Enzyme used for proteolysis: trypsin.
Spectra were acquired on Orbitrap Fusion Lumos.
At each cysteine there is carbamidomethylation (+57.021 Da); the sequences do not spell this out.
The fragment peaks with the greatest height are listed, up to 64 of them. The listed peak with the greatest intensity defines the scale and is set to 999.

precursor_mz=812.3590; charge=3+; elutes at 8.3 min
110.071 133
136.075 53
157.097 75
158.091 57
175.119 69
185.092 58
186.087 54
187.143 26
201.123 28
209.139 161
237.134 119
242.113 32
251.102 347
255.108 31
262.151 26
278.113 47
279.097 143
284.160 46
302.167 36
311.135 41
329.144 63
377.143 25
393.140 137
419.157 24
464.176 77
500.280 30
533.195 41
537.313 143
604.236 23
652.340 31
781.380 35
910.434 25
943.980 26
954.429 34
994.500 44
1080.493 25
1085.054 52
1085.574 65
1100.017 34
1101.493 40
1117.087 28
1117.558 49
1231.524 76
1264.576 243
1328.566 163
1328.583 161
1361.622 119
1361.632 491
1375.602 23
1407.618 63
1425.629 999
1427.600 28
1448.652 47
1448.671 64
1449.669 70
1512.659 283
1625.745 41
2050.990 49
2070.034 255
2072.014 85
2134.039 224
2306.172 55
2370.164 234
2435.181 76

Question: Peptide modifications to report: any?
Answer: The answer is yes: oxidation on M15.

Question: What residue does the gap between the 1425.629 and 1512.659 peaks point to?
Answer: The spacing of 87.030 matches serine (S), whose residue mass is 87.032.

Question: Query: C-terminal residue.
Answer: R (arginine).

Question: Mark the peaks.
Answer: 175.119 is y_1, 262.151 is y_2, 537.313 is y_4, 652.340 is y_5, 781.380 is y_6, 1231.524 is y_10, 1328.583 is y_11, 1425.629 is y_12, 1512.659 is y_13, 1625.745 is y_14, 279.097 is b_2, 393.140 is b_3, 464.176 is b_4, 158.091 is y_1-NH3, 1080.493 is y_9-CH4SO, 1264.576 is y_11-CH4SO, 1361.632 is y_12-CH4SO, 1407.618 is y_12-H2O, 1448.671 is y_13-CH4SO, 533.195 is b_5-H2O, 604.236 is b_6-H2O, 251.102 is a_2, 157.097 is int(SP-CO), 185.092 is int(SP), 186.087 is int(NA), 201.123 is int(IS), 278.113 is int(YN), 419.157 is int(PSSM[Oxidation]), 136.075 is imm Y, 1449.669 is y_13-CH4SO+i

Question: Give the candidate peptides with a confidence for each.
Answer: DYNASASTISPPSSM[Oxidation]EEDKFSR (confidence 99%)

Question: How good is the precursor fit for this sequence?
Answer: m/z calculated: 812.3604. Resulting error: -1.8 ppm.

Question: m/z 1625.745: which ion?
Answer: The peak at m/z 1625.745 comes from y_14, that is, the last 14 residues (ISPPSSMEEDKFSR), charge 1+.

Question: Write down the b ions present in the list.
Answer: b2, b3 and b4.